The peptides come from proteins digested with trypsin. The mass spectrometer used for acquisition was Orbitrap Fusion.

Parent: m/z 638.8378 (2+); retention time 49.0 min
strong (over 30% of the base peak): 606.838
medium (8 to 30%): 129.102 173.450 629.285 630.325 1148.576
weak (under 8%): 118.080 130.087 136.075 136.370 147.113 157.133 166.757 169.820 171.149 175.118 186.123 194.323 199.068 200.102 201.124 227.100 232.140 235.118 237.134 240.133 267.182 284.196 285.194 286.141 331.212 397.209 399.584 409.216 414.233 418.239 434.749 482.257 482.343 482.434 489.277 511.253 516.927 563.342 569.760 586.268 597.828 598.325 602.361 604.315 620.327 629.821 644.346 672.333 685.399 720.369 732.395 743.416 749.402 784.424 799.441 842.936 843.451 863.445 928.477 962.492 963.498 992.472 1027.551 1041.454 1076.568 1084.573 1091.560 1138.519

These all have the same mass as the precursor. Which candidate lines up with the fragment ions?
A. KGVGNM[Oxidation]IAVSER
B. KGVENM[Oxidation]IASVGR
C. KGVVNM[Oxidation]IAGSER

B

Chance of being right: 99%
Peak labels: 175.118 y1 | 186.123 b2 | 232.140 y2 | 267.182 b3-H2O | 285.194 b3 | 286.141 int GVE | 331.212 y3 | 397.209 b4-NH3 | 414.233 b4 | 418.239 y4 | 489.277 y5 | 511.253 b5-NH3 | 602.361 y6 | 606.838 p-CH4SO++ | 629.821 p-H2O++ | 630.325 p-NH3++ | 685.399 y7-CH4SO | 749.402 y7 | 799.441 y8-CH4SO | 863.445 y8 | 928.477 y9-CH4SO | 992.472 y9 | 1027.551 y10-CH4SO | 1084.573 y11-CH4SO | 1091.560 y10 | 1148.576 y11